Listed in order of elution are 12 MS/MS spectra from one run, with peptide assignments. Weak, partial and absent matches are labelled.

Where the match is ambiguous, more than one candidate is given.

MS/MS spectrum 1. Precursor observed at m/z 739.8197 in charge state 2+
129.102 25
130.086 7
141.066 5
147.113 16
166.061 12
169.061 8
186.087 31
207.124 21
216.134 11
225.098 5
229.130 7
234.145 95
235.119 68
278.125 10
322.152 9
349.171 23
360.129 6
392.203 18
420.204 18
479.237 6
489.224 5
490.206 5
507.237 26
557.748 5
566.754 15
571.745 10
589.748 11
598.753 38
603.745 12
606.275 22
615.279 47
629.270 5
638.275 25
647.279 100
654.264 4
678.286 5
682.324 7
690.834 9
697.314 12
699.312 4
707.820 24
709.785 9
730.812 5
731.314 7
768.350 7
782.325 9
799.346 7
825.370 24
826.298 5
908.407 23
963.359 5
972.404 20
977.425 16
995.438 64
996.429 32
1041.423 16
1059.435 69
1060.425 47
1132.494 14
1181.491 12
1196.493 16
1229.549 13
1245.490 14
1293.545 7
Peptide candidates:
- ANPHSM(ox)GAW(kyn)SADSK: 85%
Error: -0.5 ppm | Precursor neutral mass: 1477.625 Da | Residues whose order the peaks leave open: A1-N2
Fragment ions: 129.10 y1-H2O, 130.09 y1-NH3, 147.11 y1, 169.06 b2-NH3, 186.09 b2, 207.12 PH-CO internal, 216.13 y2-H2O, 225.10 HS internal, 234.15 y2, 235.12 PH internal, 322.15 PHS internal, 349.17 y3, 392.20 a4, 420.20 b4, 479.24 a5, 489.22 b5-H2O, 490.21 b5-NH3, 507.24 b5, 566.75 y11-CH4SO^2, 589.75 y11-H2O^2, 598.75 y11^2, 615.28 y12-CH4SO^2, 638.28 y12-H2O^2, 647.28 y12^2, 654.26 b6, 697.31 y6, 707.82 precursor-CH4SO^2, 730.81 precursor-H2O^2, 731.31 precursor-NH3^2, 768.35 y7, 782.33 b8, 825.37 y8, 908.41 y9-CH4SO, 972.40 b9, 995.44 y10-CH4SO, 1041.42 b10-H2O, 1059.44 b10, 1132.49 y11-CH4SO, 1181.49 b12-CH4SO, 1196.49 y11, 1229.55 y12-CH4SO, 1245.49 b12, 1293.55 y12

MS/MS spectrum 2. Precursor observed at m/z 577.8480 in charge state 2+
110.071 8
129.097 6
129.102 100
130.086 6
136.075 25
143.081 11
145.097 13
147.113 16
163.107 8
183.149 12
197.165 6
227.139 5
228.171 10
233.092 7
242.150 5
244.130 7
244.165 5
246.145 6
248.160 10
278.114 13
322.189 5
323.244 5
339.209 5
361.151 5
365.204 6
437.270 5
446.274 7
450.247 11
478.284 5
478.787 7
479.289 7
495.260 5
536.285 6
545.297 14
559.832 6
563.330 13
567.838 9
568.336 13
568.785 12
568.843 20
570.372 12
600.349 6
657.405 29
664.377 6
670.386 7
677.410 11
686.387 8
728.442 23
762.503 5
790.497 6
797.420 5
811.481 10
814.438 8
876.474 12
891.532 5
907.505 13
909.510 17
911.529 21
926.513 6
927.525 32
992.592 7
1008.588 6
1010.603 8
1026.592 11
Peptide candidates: unassigned
Precursor neutral mass: 1153.681 Da

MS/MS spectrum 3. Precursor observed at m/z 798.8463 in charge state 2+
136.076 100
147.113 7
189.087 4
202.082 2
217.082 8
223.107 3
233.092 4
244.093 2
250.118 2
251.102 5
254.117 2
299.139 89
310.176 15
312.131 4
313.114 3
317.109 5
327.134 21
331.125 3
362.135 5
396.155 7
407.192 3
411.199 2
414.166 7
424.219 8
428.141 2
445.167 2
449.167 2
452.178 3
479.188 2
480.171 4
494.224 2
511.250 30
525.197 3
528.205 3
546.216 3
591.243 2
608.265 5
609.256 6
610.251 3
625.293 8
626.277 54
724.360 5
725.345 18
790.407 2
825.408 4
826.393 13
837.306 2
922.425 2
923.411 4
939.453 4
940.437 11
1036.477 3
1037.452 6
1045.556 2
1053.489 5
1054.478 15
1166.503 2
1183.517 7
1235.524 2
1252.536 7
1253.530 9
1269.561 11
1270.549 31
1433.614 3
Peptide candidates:
- YYSENNTVN(deam)SNYK: 90%
- YYSENN(deam)TVNSNYK: 10%
The site of the modification is ambiguous.
Error: +2.5 ppm | Precursor neutral mass: 1595.678 Da | Residues whose order the peaks leave open: none
Fragment ions (best match): 136.08 imm(Y), 147.11 y1, 189.09 SE-CO internal, 202.08 SN internal, 217.08 SE internal, 223.11 YS-CO internal, 233.09 YS-H2O internal, 244.09 EN internal, 251.10 YS internal, 299.14 a2, 310.18 y2, 313.11 SEN-H2O internal, 317.11 N(deam)SN internal, 327.13 b2, 331.13 SEN internal, 396.16 b3-H2O, 407.19 y3-NH3, 414.17 b3, 424.22 y3, 445.17 SENN internal, 480.17 N(deam)SNY internal, 494.22 y4-NH3, 511.25 y4, 525.20 b4-H2O, 608.27 y5-H2O, 609.26 y5-NH3, 626.28 y5, 725.35 y6, 826.39 y7, 922.43 y8-H2O, 923.41 y8-NH3, 940.44 y8, 1036.48 y9-H2O, 1037.45 y9-NH3, 1054.48 y9, 1166.50 y10-NH3, 1183.52 y10, 1252.54 y11-H2O, 1253.53 y11-NH3, 1270.55 y11, 1433.61 y12

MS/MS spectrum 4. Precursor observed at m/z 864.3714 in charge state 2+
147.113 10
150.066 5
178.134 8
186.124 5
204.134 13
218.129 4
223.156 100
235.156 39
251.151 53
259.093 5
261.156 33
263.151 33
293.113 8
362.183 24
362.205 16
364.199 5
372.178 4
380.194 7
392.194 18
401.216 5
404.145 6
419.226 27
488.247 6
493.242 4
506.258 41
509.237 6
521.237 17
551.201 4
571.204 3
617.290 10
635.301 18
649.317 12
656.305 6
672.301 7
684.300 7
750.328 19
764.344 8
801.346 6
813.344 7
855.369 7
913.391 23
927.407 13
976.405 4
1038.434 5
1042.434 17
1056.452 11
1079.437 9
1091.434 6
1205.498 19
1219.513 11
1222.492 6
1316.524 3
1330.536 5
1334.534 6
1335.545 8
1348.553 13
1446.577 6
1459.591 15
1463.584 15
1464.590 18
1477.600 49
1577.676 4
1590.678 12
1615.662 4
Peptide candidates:
- HIEEYEYDE(me)SGTGGK: 75%
- HIEEYEYD(me)ESGTGGK: 10%
- HIEEYE(me)YDESGTGGK: 5%
The site of the modification is ambiguous.
Precursor neutral mass: 1726.728 Da
Fragment ions (best match): 147.11 y1, 186.12 y2-H2O, 204.13 y2, 223.16 a2, 251.15 b2, 259.09 EE internal, 261.16 y3, 293.11 EY internal, 362.18 b3-H2O, 362.21 y4, 372.18 IEE internal, 380.19 b3, 401.22 y5-H2O, 419.23 y5, 488.25 y6-H2O, 506.26 y6, 509.24 b4, 551.20 EEYE internal, 571.20 YEYD internal, 649.32 y7, 672.30 b5, 764.34 y8, 801.35 b6, 855.37 precursor-H2O^2, 927.41 y9, 1038.43 y10-H2O, 1056.45 y10, 1079.44 b8, 1219.51 y11, 1222.49 b9, 1330.54 y12-H2O, 1348.55 y12, 1459.59 y13-H2O, 1477.60 y13, 1590.68 y14

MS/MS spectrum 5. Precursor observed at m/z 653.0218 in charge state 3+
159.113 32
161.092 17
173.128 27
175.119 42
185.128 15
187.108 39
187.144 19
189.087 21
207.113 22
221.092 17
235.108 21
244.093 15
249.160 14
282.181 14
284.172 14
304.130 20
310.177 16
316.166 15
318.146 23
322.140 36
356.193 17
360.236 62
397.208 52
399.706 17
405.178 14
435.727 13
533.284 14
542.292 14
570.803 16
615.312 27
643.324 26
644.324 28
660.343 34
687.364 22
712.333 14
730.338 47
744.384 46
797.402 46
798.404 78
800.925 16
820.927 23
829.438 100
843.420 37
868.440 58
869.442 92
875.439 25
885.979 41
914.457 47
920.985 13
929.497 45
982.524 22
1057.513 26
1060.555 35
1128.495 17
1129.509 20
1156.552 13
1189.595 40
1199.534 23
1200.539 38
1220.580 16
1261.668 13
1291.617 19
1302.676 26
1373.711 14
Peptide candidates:
- VSIGLNALEK(cam)NNHISYK: 85%
Error: +0.4 ppm | Precursor neutral mass: 1956.044 Da | Residues whose order the peaks leave open: N11-I14, Y16-K17
Fragment ions: 159.11 a2, 187.11 b2, 282.18 b3-H2O, 310.18 y2, 356.19 GLNA internal, 397.21 y3, 542.29 LEK(cam)N internal, 643.32 y10-NH3^2, 687.36 y11^2, 744.38 y12^2, 800.93 y13^2, 820.93 y14-NH3^2, 829.44 y14^2, 875.44 y7, 885.98 y15^2, 920.99 y16-NH3^2, 929.50 y16^2, 1060.56 y8, 1189.60 y9, 1302.68 y10, 1373.71 y11

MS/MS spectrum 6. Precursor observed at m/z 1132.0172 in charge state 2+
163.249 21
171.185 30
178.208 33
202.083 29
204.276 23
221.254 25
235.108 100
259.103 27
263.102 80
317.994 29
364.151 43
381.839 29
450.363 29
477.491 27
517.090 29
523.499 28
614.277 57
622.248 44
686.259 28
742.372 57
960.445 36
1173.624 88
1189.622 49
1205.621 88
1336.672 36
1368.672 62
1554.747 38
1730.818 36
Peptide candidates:
- DFTGNSSWYPTTQADKW(diox)VK: 20%
- DFTGNSSW(diox)YPTTQADKWVK: 10%
The site of the modification is ambiguous.
Precursor neutral mass: 2262.020 Da
Fragment ions (best match): 235.11 a2, 259.10 GNS internal, 263.10 b2, 364.15 b3, 614.28 PTTQAD internal, 622.25 b6, 1205.62 y10, 1368.67 y11, 1554.75 y12

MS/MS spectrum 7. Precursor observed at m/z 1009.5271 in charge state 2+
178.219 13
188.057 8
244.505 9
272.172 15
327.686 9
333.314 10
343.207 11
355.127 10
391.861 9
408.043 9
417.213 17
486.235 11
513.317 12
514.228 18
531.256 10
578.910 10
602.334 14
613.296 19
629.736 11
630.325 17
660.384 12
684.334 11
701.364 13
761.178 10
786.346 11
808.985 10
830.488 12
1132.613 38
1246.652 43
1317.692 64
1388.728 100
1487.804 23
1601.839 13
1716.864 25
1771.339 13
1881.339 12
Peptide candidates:
- (+26)-KFDNVAANSTNGLFVAAPR: 80%
Precursor neutral mass: 2017.040 Da
Fragment ions: 272.17 y2, 343.21 y3, 417.21 b3, 513.32 y5, 514.23 b4-NH3, 531.26 b4, 602.33 a5, 613.30 b5-NH3, 630.33 b5, 660.38 y6, 684.33 b6-NH3, 701.36 b6, 830.49 y8, 1132.61 y11, 1246.65 y12, 1317.69 y13, 1388.73 y14, 1487.80 y15, 1601.84 y16, 1716.86 y17

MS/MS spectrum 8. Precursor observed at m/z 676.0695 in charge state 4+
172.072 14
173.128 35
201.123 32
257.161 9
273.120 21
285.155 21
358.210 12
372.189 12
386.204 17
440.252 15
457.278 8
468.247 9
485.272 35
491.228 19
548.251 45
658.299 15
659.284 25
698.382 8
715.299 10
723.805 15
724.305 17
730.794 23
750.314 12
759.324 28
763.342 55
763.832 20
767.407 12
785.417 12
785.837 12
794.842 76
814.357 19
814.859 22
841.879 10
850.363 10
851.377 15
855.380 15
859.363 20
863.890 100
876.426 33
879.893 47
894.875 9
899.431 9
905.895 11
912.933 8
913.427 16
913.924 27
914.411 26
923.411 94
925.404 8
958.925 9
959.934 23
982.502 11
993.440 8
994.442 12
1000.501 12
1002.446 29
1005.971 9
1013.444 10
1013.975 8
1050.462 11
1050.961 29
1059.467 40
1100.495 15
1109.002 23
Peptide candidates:
- VTGNIVNSASGLAAGNFDVLSQGPSC(cam)K plus a calcium ion in place of two protons (+37.947 Da), site not determined: 90%
Precursor neutral mass: 2700.249 Da
Fragment ions: 172.07 GN internal, 173.13 a2, 201.12 b2, 273.12 TGN internal, 285.16 GNI internal, 372.19 b4, 386.20 TGNI internal, 457.28 a5, 468.25 b5-NH3, 485.27 b5, 491.23 y4, 548.25 y5, 658.30 y6-H2O, 659.28 y6-NH3, 698.38 b7, 723.81 y13^2, 724.31 y13^2 M+1, 750.31 y14-H2O^2, 759.32 y14^2, 763.34 y7, 767.41 b8-H2O, 785.42 b8, 785.84 y15-H2O^2, 794.84 y15^2, 851.38 y16^2, 876.43 y8, 879.89 y17^2, 914.41 y18-H2O^2, 923.41 y18^2, 958.93 y19^2, 982.50 b11-H2O, 993.44 y20-H2O^2, 1000.50 b11, 1002.45 y20^2, 1050.46 y21-H2O^2, 1050.96 y21-NH3^2, 1059.47 y21^2, 1100.50 y22-NH3^2, 1109.00 y22^2

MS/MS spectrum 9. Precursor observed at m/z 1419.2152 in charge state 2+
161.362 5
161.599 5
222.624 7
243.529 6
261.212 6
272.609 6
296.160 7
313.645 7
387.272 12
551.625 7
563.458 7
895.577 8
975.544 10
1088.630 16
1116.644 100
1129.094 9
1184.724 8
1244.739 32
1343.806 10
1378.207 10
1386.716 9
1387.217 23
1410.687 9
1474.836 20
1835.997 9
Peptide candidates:
- EALSDVEEGADM(ox)VMVKPGIAYLDIVR with an M+1 precursor: 55%
Precursor neutral mass: 2836.416 Da (M+1 peak)
Fragment ions: 296.16 b3-H2O, 387.27 y3, 1116.64 y10, 1244.74 y11, 1343.81 y12, 1386.72 precursor-CH4SO^2, 1387.22 precursor-CH4SO^2 M+1, 1474.84 y13

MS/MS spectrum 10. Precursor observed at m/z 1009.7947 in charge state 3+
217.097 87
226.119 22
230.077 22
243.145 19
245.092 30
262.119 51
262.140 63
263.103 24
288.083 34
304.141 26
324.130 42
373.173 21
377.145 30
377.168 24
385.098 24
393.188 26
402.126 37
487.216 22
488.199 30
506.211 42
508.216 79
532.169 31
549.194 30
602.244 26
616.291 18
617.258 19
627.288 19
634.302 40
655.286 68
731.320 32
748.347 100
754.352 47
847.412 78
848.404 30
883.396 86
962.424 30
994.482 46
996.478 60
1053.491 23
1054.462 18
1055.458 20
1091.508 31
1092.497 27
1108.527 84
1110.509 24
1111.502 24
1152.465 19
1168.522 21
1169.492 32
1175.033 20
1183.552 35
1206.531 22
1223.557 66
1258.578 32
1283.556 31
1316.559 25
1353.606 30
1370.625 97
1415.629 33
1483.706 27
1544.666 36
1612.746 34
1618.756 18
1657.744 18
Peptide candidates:
- FNN(deam)GDIPSHADFVEIFDNFVNKEDDK: 98%
Error: +1.7 ppm | Precursor neutral mass: 3026.362 Da | Residues whose order the peaks leave open: F1-N2, G4-D5, P7-S8, H9-A10, D25-K26
Fragment ions: 230.08 NN(deam) internal, 243.15 NK internal, 245.09 b2-NH3, 262.12 b2, 262.14 y2, 263.10 DF internal, 288.08 N(deam)GD internal, 324.13 HAD internal, 373.17 KED internal, 377.15 b3, 377.17 y3, 393.19 PSHA internal, 402.13 NN(deam)GD internal, 487.22 NKED internal, 488.20 y4-H2O, 506.21 y4, 508.22 PSHAD internal, 532.17 b5-NH3, 549.19 b5, 616.29 y5-H2O, 634.30 y5, 655.29 PSHADF internal, 731.32 y6-NH3, 748.35 y6, 847.41 y7, 994.48 y8, 1054.46 b10, 1055.46 b10 M+1, 1091.51 y18^2, 1108.53 y9, 1152.47 b11-NH3, 1169.49 b11, 1175.03 y20-NH3^2, 1183.55 y20^2, 1206.53 y10-NH3, 1223.56 y10, 1316.56 b12, 1353.61 y11-NH3, 1370.63 y11, 1415.63 b13, 1483.71 y12, 1544.67 b14, 1612.75 y13, 1657.74 b15

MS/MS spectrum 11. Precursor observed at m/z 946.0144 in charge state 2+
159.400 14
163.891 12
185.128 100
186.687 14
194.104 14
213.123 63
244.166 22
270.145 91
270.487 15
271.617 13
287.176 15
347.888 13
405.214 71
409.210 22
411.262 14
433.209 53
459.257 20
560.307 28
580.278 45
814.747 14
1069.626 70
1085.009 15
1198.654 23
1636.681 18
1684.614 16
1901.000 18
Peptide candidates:
- (+26)-SVGYFIEPTVIVTTNPK: 90%
Error: +0.2 ppm | Precursor neutral mass: 1890.014 Da | Residues whose order the peaks leave open: S1-V2, I6-E7, P8-V12, T14-N15, P16-K17
Fragment ions: 185.13 a2, 213.12 b2, 244.17 y2, 270.15 b3, 405.21 a4, 411.26 PTVI internal, 433.21 b4, 459.26 y4, 560.31 y5, 580.28 b5, 1069.63 y10

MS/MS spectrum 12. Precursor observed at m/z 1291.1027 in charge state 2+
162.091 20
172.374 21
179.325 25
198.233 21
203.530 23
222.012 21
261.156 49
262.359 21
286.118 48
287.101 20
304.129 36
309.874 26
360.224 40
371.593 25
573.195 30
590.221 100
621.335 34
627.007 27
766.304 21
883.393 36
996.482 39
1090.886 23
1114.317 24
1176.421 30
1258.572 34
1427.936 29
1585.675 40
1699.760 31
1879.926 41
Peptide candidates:
- (ac)-FNNGDIPSHADFVEIFDNFVNK: 25%
Precursor neutral mass: 2580.191 Da
Fragment ions: 162.09 a1, 261.16 y2, 286.12 b2-H2O, 287.10 b2-NH3, 304.13 b2, 360.22 y3, 573.20 b5-NH3, 590.22 b5, 621.34 y5

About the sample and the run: Taxon: Flavobacterium johnsoniae UW101. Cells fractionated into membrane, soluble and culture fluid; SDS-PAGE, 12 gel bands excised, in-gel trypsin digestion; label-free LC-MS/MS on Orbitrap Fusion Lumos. The sample: strain: UW101; extract: SDS-PAGE gel bands, trypsin digest. Digest: trypsin. Tandem mass spectra were obtained on Orbitrap Fusion Lumos.